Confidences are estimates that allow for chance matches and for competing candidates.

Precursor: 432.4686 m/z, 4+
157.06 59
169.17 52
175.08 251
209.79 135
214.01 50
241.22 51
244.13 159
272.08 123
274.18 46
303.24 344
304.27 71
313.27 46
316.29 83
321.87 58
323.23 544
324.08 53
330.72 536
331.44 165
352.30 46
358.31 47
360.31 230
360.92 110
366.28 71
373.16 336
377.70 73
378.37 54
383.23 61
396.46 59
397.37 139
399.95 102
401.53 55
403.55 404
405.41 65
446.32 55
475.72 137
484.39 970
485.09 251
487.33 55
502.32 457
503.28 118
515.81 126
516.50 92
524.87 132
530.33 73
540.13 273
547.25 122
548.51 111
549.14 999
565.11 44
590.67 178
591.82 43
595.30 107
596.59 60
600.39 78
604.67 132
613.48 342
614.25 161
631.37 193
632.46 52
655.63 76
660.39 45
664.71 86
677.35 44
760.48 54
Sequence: RSEEEEGRPQEKPR - very high, 99%
PTMs: none
Intensity explained: 50%
Backbone bonds with an ion: 9 of 13
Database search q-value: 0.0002
Source protein: KIAA0513 (KIAA0513, A0A3Q1MHA5)
Residues: 258-271
Observed mass: 1725.845 Da
Stretches of unproven order: R1-S2, G7-R8, P9-E11
Ions assigned: 175.08 is y1 | 272.08 is y2 | 484.39 is y8^2 | 323.23 is y8^3 | 549.14 is y9^2 | 613.48 is y10^2 | 244.13 is b2 | 373.16 is b3 | 502.32 is b4 | 631.37 is b5 | 316.29 is b5^2 | 760.48 is b6 | 487.33 is b8^2 | 664.71 is b11^2 | 157.06 is y1-H2O | 383.23 is y3-NH3 | 485.09 is b4-NH3 | 503.28 is b4 iso1 | 632.46 is b5 iso1

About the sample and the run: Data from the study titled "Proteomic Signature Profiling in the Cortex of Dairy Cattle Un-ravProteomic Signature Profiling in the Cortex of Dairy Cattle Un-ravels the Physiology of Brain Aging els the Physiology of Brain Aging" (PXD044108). The sample under study is from Bos taurus. Experimental condition: material: brain cortex; health: healthy; treatment: aged (16-24 years). Digestion enzyme: trypsin. Instrument: LTQ Orbitrap (fragmentation by CID). Fragment tolerance: 0.5 m/z.